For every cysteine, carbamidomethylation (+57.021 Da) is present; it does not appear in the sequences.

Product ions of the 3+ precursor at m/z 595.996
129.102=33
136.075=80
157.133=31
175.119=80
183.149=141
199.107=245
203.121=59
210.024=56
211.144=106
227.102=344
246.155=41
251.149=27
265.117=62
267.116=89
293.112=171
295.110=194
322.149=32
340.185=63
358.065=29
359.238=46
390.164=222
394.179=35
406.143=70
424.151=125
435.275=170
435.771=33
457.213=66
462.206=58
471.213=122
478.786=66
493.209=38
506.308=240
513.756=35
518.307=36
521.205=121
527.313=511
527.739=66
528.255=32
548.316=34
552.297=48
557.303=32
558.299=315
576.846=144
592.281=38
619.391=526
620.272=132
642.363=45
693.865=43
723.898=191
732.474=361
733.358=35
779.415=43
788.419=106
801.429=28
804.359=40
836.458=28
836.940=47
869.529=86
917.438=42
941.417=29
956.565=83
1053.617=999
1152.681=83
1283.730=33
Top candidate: LPEYMVPSHLLFLAR (prob. 99%)
Modified residues: none
Formula: C85H132N20O20S
Calculated monoisotopic mass: 1784.9647 Da
Explained intensity: 88%
Bond coverage: 14 of 14
Neutral mass: 1784.966 Da
Order not fixed by the main ion series: none
Annotation:
136.075	imm(Y)
175.119	y1
183.149	a2
199.107	int. PE-CO
211.144	b2
227.102	int. PE
246.155	y2
251.149	int. HL
265.117	int. EY-CO
267.116	int. YM-CO
293.112	int. EY
295.110	int. YM
322.149	int. PSH
340.185	b3
359.238	y3
390.164	int. PEY
394.179	int. YMV
406.143	int. EYM-H2O
424.151	int. EYM
435.275	y7²⁺
478.786	y8²⁺
506.308	y4
518.307	y9-H2O²⁺
521.205	int. PEYM
527.313	y9²⁺
548.316	int. PSHLL
558.299	y14³⁺
576.846	y10²⁺
619.391	y5
620.272	int. PEYMV
642.363	y11²⁺
723.898	y12²⁺
732.474	y6
733.358	b6
779.415	y13-H2O²⁺
788.419	y13²⁺
836.940	y14²⁺
869.529	y7
917.438	b8
956.565	y8
1053.617	y9
1152.681	y10
1283.730	y11

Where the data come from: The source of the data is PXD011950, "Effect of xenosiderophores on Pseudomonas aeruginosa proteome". This one is from Pseudomonas aeruginosa PAO1. The sample: strain: PAO1; material: cell lysate; medium: iron-starvation medium. The digest was prepared with trypsin. These spectra were measured on Q Exactive.